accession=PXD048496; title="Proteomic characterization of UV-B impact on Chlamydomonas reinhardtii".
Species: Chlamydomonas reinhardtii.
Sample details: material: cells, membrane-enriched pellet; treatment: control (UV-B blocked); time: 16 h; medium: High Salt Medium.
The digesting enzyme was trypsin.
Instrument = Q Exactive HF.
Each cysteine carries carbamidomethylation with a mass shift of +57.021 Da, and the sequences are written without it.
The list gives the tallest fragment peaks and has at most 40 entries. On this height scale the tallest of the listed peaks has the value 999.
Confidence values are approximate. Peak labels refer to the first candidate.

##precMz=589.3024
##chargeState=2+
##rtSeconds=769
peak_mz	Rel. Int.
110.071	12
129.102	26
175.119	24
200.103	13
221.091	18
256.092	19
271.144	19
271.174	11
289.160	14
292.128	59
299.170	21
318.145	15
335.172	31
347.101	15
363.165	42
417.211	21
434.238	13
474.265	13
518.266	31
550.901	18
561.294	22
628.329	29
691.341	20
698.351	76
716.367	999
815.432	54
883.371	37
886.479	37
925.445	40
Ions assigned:
ion	m/z
y1	175.119
int GAA	200.103
b2	221.091
b3	292.128
int GAAV	299.170
a4	335.172
b4	363.165
y6	518.266
y8-H2O	698.351
y8	716.367
y9	815.432
y10	886.479
Proposed sequence: YGAAVPTGGATGR
Estimated probability: 0.99
Formula: C50H80N16O17
Calculated monoisotopic mass: 1176.5887 Da
Precursor mass error: +1.3 ppm
Intensity explained: 80%
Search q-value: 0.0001
Protein: SRCR domain-containing protein (CHLRE_10g420850v5, A0A2K3D963)
Position in protein: 114-126
Protein's organism: Chlamydomonas reinhardtii
Neutral mass: 1176.590 Da
Order not fixed by the main ion series: Y1-G2, P6-T7, G8-G12